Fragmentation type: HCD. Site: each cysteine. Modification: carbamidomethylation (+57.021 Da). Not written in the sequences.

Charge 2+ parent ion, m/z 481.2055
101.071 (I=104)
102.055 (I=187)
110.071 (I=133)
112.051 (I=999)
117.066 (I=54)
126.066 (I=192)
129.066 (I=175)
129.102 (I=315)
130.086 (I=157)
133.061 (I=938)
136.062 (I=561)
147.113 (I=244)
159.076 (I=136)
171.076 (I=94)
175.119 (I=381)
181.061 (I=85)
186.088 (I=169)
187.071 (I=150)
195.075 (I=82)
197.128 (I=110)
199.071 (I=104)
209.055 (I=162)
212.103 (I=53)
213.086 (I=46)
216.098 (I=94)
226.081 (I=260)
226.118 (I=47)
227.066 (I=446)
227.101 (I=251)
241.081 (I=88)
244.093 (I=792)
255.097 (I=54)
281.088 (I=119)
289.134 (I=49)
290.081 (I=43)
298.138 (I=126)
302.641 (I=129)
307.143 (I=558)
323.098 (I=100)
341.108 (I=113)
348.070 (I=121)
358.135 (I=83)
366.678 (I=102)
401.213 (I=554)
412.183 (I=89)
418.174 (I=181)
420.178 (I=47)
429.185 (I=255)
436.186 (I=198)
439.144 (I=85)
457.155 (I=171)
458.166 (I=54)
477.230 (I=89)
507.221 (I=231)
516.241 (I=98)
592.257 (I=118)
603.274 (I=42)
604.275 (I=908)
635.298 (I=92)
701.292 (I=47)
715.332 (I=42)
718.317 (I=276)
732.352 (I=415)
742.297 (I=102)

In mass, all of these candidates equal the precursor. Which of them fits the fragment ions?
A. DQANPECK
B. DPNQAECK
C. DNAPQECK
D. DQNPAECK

D. Matching the b and y ions to the spectrum gives 5 for A, 5 for B, 3 for C and 9 for D.

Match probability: 0.99
Fragment assignments: 101.071 is immonium Q | 102.055 is immonium E | 129.102 is y1-H2O | 130.086 is y1-NH3 | 147.113 is y1 | 216.098 is a2 | 226.081 is b2-H2O | 227.066 is b2-NH3 | 244.093 is b2 | 289.134 is y2-H2O | 298.138 is internal PAE | 302.641 is y5++ | 307.143 is y2 | 341.108 is b3-NH3 | 358.135 is b3 | 412.183 is internal NPAE | 418.174 is y3-H2O | 436.186 is y3 | 507.221 is y4 | 604.275 is y5 | 701.292 is y6-NH3 | 718.317 is y6